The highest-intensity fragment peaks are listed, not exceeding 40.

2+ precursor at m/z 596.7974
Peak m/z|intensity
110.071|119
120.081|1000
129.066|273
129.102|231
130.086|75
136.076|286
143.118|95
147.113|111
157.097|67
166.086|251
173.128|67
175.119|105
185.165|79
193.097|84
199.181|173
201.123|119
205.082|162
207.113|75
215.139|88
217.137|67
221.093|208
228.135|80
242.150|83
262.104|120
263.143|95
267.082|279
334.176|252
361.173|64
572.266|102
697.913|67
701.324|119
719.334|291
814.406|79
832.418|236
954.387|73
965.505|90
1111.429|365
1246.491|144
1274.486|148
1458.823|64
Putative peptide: FSGDLAGALVGAD (85%)
Monoisotopic mass: 1191.5772 Da
Mass error: +2.6 ppm
Matched intensity: 36%
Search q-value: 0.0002
Specificity: one end was not made by the enzyme
Order taken from the database: F1-A8, A12-D13
Fragment annotation:
120.081: imm(F)
205.082: y2
207.113: a2
228.135: internal VGA
242.150: internal LAG
262.104: y3
361.173: y4
701.324: b8-H2O
719.334: b8
814.406: b9-H2O
832.418: b9

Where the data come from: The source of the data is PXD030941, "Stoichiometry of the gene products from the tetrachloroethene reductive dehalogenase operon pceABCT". Digested with trypsin. Spectra from Orbitrap Exploris 480.